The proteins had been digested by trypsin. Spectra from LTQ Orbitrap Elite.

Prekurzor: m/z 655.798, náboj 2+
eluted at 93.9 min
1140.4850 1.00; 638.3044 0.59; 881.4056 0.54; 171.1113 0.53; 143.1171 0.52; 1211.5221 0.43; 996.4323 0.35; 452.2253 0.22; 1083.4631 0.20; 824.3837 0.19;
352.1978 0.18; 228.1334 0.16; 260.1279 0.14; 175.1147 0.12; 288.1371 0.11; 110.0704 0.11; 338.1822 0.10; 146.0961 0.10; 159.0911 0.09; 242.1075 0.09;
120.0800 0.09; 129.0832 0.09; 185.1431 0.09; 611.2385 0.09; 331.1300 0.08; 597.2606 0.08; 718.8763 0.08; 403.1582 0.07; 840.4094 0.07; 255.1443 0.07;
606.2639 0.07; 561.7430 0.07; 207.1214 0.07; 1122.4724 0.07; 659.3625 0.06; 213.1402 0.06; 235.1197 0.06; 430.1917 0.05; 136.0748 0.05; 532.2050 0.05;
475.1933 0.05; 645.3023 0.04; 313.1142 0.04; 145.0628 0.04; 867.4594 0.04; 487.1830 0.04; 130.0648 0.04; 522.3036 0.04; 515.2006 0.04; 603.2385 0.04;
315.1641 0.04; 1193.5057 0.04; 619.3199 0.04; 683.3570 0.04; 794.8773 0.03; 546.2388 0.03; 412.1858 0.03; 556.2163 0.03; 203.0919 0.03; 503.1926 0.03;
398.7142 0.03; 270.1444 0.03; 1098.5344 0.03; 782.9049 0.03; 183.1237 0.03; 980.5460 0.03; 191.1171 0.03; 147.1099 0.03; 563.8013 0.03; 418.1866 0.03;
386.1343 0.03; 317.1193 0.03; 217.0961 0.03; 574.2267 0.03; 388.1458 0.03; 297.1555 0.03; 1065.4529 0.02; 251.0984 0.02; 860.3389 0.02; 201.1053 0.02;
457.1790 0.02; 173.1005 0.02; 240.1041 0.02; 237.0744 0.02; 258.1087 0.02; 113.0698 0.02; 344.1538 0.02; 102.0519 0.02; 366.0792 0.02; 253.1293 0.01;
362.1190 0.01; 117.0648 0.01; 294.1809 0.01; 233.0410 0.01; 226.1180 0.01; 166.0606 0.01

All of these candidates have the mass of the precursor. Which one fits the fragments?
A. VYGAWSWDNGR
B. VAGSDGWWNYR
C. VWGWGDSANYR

Answer: B
Matched b and y ion counts: 2 for A, 14 for B and 4 for C.

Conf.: very high
Annotated peaks:
y2: 338.1822
y3: 452.2253
y4: 638.3044
y5: 824.3837
y6: 881.4056
y7: 996.4323
y8: 1083.4631
y9: 1140.4850
y10: 1211.5221
y10++: 606.2639
b2: 171.1113
b3: 228.1334
b4: 315.1641
b5: 430.1917
y8-H2O: 1065.4529
y9-H2O: 1122.4724
y9-H2O++: 561.7430
y10-H2O: 1193.5057
y10-H2O++: 597.2606
b4-H2O: 297.1555
b5-H2O: 412.1858
a2: 143.1171
imm Y: 136.0748
imm W: 159.0911